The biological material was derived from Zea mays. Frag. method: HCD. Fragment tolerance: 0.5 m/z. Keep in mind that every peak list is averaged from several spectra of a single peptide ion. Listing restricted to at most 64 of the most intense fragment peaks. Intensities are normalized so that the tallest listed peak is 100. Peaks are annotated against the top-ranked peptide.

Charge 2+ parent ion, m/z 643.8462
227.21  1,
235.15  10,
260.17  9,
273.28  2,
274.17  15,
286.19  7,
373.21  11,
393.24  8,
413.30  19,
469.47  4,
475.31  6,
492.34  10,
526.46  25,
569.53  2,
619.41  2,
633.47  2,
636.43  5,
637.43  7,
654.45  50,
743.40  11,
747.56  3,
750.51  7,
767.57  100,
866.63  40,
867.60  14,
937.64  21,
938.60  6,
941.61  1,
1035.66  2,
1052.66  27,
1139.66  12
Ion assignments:
- b2+, 235.15
- a4+, 393.24
- y3+, 413.30
- y8++, 469.47
- a5+, 492.34
- y4+, 526.46
- b6+, 633.47
- y5-H2O+, 636.43
- y5-NH3+, 637.43
- y5+, 654.45
- b7-H2O+, 743.40
- y6-NH3+, 750.51
- y6+, 767.57
- y7+, 866.63
- y7+ M+1, 867.60
- y8+, 937.64
- y8+ M+1, 938.60
- y9-NH3+, 1035.66
- y9+, 1052.66
- y10+, 1139.66
Candidate: FSDAVIQLHTR, probability 99%
Modified residues: none; Elemental formula: C57H91N17O17; Explained intensity: 87%